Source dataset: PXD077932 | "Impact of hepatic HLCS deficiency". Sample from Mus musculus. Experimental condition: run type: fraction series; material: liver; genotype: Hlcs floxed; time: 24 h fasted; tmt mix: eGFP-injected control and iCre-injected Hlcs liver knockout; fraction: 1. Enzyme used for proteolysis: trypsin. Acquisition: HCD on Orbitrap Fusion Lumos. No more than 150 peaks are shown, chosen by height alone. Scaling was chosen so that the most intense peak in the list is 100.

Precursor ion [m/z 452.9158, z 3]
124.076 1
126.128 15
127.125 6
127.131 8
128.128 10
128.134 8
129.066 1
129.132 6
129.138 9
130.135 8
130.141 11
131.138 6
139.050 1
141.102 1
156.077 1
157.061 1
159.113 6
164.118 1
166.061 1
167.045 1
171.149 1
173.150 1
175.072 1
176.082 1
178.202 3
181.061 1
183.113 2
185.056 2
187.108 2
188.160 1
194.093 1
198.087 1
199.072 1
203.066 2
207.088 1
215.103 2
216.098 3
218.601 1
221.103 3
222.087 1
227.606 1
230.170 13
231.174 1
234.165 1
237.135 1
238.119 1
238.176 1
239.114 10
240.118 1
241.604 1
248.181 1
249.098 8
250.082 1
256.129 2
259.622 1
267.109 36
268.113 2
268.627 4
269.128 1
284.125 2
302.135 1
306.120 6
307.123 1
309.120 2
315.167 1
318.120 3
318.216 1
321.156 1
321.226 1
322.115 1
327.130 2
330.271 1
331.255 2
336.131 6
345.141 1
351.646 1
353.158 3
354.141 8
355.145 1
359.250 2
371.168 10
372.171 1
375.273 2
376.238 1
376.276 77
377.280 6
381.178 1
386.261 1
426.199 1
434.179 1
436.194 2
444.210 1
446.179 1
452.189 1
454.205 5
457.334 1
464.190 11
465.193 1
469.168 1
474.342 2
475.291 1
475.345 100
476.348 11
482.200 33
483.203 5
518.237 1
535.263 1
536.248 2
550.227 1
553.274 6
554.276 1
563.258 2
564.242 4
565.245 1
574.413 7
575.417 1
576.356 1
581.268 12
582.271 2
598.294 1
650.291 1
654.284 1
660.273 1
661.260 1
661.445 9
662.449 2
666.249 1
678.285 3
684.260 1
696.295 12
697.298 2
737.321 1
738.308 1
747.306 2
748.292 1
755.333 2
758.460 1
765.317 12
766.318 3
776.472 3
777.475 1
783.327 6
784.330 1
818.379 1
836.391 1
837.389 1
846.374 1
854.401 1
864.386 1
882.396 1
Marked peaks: 126.128 -> tag reporter, 127.125 -> tag reporter, 127.131 -> tag reporter, 128.128 -> tag reporter, 128.134 -> tag reporter, 129.132 -> tag reporter, 129.138 -> tag reporter, 130.135 -> tag reporter, 130.141 -> tag reporter, 131.138 -> tag reporter, 159.113 -> int. SV-CO, 175.072 -> int. DS-CO, 185.056 -> int. DS-H2O, 187.108 -> int. SV, 198.087 -> int. SQ-H2O, 203.066 -> int. DS, 215.103 -> int. VD, 216.098 -> int. SQ, 230.170 -> tag ion, 231.174 -> tag ion 13C, 238.176 -> y2 2+, 239.114 -> a2, 240.118 -> a2 13C, 241.604 -> b4 2+, 249.098 -> b2-H2O, 267.109 -> b2, 268.113 -> b2 13C, 284.125 -> int. VDS-H2O, 302.135 -> int. VDS, 315.167 -> int. SQV, 327.130 -> int. ESQ-H2O, 336.131 -> b3-H2O, 345.141 -> int. ESQ, 354.141 -> b3, 355.145 -> b3 13C, 359.250 -> y1-NH3, 376.276 -> y1, 377.280 -> y1 13C, 444.210 -> int. ESQV, 454.205 -> a4, 457.334 -> y2-H2O, 464.190 -> b4-H2O, 465.193 -> b4-H2O 13C, 475.345 -> y2, 476.348 -> y2 13C, 482.200 -> b4, 483.203 -> b4 13C, 553.274 -> a5, 554.276 -> a5 13C, 563.258 -> b5-H2O, 564.242 -> b5-NH3, 565.245 -> b5-NH3 13C, 574.413 -> y3, 575.417 -> y3 13C, 581.268 -> b5, 582.271 -> b5 13C, 661.445 -> y4, 662.449 -> y4 13C, 678.285 -> b6-H2O, 696.295 -> b6, 697.298 -> b6 13C, 755.333 -> a7, 758.460 -> y5-H2O, 765.317 -> b7-H2O, 766.318 -> b7-H2O 13C, 776.472 -> y5, 777.475 -> y5 13C, 783.327 -> b7, 784.330 -> b7 13C, 854.401 -> a8, 864.386 -> b8-H2O, 882.396 -> b8
Interpretation: HESQVDSVVK[+229.1629]
How sure: 99%
Matched intensity: 85% | Protein: Receptor expression-enhancing protein 5 (Reep5, Q60870) | Location: 144-153 | Protein's organism: Mus musculus | Neutral mass: 1355.726 Da